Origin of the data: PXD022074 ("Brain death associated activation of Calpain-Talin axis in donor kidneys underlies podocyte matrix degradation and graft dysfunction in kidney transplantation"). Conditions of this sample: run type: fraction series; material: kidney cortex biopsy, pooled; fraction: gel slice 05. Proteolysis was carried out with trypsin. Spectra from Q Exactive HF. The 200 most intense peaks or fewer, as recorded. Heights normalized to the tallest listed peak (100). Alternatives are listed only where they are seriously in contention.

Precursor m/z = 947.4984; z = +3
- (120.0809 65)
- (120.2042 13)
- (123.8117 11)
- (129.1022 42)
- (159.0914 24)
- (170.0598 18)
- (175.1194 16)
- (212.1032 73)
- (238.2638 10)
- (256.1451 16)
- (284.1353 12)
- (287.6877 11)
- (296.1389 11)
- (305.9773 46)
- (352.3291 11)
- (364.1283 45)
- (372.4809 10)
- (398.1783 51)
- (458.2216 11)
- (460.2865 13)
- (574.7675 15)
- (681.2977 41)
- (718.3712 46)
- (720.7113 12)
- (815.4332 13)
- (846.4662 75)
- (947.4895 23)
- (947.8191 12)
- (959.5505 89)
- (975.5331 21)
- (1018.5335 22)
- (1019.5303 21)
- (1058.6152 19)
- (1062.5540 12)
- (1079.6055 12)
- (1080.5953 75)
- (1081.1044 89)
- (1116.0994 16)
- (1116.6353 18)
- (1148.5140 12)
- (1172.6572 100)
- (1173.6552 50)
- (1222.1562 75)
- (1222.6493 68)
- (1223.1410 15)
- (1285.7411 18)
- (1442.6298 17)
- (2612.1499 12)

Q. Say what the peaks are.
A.
  120.0809 F immonium
  159.0914 W immonium
  175.1194 y1
  212.1032 int(PN)
  256.1451 a2
  284.1353 b2
  398.1783 b3
  458.2216 int(KEEA)
  460.2865 y4
  681.2977 b6
  718.3712 y6
  846.4662 y7
  959.5505 y8
  975.5331 y17^2
  1058.6152 y9
  1080.5953 y19^2
  1081.1044 y19^2 M+1
  1116.0994 y20^2
  1172.6572 y10
  1173.6552 y10 M+1
  1222.1562 y22^2
  1222.6493 y22^2 M+1
  1223.1410 y22^2 M+2
  1285.7411 y11

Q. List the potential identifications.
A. WPNPDAPISSTFELINVIKEEALTR
Confidence: 0.99

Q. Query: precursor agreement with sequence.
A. theoretical_mz=947.4991; error=-0.8 ppm.

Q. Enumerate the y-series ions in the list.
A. y1, y4, y6, y7, y8, y9, y10, y11, y17, y19, y20 and y22.

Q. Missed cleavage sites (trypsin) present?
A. Yes; the enzyme missed 1, after K19.

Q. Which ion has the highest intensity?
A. m/z 1172.6572 is labelled y10, which refers to the last 10 residues (NVIKEEALTR), charge 1+.